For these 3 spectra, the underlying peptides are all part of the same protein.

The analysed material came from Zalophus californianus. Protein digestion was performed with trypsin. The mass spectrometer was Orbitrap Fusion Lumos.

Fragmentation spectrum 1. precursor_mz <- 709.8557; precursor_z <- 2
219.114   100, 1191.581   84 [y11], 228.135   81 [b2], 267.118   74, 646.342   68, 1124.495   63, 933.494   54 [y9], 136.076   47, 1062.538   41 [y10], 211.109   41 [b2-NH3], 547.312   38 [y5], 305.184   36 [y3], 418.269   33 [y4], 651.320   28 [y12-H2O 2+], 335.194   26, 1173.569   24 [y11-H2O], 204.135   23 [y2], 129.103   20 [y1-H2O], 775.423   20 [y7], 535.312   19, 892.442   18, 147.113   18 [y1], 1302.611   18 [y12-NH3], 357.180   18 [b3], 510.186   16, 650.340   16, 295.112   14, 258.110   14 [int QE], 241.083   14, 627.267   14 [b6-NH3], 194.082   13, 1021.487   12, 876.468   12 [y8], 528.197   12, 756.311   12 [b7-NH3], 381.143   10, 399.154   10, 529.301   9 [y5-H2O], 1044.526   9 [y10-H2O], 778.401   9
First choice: VQEEGTEVELTGK
Posterior probability: 99%

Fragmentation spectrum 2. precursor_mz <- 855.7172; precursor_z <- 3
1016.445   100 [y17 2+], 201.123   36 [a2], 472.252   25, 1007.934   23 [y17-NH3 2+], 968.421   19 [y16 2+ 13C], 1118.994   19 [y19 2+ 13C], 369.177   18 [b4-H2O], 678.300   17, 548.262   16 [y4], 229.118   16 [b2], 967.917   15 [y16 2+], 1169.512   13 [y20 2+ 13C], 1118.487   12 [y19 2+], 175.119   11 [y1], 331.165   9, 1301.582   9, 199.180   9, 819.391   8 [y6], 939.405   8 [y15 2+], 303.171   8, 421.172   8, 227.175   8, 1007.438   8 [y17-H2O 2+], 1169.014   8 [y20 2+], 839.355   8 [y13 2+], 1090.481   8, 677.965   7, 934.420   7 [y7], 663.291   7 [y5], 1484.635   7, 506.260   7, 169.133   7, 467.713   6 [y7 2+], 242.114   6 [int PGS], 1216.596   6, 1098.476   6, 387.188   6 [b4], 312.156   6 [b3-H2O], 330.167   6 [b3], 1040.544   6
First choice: DLTGFPGSLNQQEEDDRDC[Carbamidomethyl]VNR
Posterior probability: 99%

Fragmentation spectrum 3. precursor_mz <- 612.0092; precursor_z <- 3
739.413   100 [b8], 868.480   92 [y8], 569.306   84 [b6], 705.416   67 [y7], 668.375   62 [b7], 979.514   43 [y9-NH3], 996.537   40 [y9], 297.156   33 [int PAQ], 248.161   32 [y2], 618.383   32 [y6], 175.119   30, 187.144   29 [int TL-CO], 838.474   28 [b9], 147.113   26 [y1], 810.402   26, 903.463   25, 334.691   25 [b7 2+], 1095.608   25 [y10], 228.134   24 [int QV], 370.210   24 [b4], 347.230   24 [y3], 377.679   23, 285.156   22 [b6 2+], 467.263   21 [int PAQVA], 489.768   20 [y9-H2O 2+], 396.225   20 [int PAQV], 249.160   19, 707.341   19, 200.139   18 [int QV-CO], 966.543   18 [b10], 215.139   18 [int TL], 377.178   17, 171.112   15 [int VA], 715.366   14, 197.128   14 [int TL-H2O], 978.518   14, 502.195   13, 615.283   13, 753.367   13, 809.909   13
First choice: SGKPAQVAVQYSGTLVTK
Posterior probability: 99%

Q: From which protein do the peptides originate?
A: Alpha-2-macroglobulin (LOC113922167, A0A6J2D0A8).

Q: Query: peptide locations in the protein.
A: VQEEGTEVELTGK (326-338), DLTGFPGSLNQQEEDDRDCVNR (626-647), SGKPAQVAVQYSGTLVTK (1273-1290).

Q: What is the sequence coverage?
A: 53 of 1480 residues; coverage 4%.